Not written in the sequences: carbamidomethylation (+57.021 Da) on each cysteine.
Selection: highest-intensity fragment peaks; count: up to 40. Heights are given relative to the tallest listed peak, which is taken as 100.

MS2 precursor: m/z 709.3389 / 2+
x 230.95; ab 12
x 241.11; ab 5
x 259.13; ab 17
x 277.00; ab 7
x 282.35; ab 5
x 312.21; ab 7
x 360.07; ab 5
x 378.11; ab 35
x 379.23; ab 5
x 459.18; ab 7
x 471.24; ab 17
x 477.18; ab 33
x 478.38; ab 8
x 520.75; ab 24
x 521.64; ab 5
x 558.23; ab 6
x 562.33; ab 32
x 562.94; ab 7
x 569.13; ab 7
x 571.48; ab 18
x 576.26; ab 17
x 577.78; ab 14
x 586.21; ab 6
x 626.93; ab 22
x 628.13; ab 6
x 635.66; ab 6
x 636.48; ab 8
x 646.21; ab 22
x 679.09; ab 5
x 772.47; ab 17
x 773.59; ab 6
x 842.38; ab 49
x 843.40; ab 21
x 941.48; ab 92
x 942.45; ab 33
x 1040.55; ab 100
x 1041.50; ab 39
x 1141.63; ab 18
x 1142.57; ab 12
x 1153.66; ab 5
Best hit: SGEKDEPVVVTEE
Probability: 99%
Mods: none; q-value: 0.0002; From protein: ADP-ribosylation factor GTPase-activating protein glo3 (glo3, Q10367); Position in protein: 191-203; Residues the ladder does not order: S1-E6, P7-V8
Assignments:
y2-H2O 259.13
y2 277.00
y3-H2O 360.07
y3 378.11
y3 M+1 379.23
y4-H2O 459.18
b9++ 471.24
y4 477.18
y4 M+1 478.38
b10++ 520.75
y5-H2O 558.23
b11++ 571.48
y5 576.26
b12-H2O++ 626.93
b6 646.21
y7 772.47
y7 M+1 773.59
b8 842.38
b8 M+1 843.40
b9 941.48
b9 M+1 942.45
b10 1040.55
b10 M+1 1041.50
b11 1141.63
b11 M+1 1142.57

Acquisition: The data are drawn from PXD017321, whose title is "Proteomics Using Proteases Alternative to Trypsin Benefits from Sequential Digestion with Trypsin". The sample analysed here came from Schizosaccharomyces pombe OY26. Sample details: strain: oy26; material: whole cell lysate; extract: in-gel digest with GluC. For digestion, Glu-C was used. The measurements used LTQ Orbitrap Elite as the mass spectrometer and CID for fragmentation. Fragments were measured at unit resolution, so match them within 0.5 m/z.